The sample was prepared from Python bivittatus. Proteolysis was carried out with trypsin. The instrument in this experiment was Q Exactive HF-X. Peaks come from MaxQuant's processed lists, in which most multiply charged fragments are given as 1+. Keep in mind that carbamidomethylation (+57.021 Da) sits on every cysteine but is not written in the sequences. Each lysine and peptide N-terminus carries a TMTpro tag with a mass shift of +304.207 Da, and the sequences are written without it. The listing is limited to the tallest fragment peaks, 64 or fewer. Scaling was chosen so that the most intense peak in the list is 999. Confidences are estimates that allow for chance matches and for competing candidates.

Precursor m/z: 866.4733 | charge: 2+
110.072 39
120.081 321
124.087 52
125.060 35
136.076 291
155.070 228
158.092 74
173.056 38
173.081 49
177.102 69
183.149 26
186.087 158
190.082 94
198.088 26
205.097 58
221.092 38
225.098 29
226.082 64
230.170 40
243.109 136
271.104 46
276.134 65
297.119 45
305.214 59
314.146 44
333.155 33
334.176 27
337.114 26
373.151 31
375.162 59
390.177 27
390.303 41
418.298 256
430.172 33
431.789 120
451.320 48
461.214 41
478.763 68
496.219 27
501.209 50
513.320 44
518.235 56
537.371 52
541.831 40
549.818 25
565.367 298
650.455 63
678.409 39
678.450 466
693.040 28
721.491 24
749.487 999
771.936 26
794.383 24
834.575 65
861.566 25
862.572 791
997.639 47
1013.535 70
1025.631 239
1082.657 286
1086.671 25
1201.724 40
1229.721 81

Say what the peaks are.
[(190.082, "y2"), (375.162, "y4"), (418.298, "b1"), (565.367, "b2"), (678.450, "b3"), (749.487, "b4"), (862.572, "b5"), (1025.631, "b6"), (1082.657, "b7"), (1229.721, "b8"), (173.056, "y2-NH3"), (243.109, "y3-H2O"), (390.303, "a1"), (537.371, "a2"), (650.455, "a3"), (721.491, "a4"), (834.575, "a5"), (997.639, "a6"), (1201.724, "a8"), (158.092, "int. NA-CO"), (177.102, "int. GF-CO"), (186.087, "int. NA"), (205.097, "int. GF"), (221.092, "int. YG"), (276.134, "int. FQ"), (314.146, "int. QNA"), (333.155, "int. GFQ"), (334.176, "int. LYG"), (390.177, "int. FQN"), (461.214, "int. FQNA"), (496.219, "int. YGFQ"), (120.081, "immonium F"), (136.076, "immonium Y"), (305.214, "intact tag")]

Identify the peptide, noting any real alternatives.
LFIALYGFQNAGN (near certain, 99%)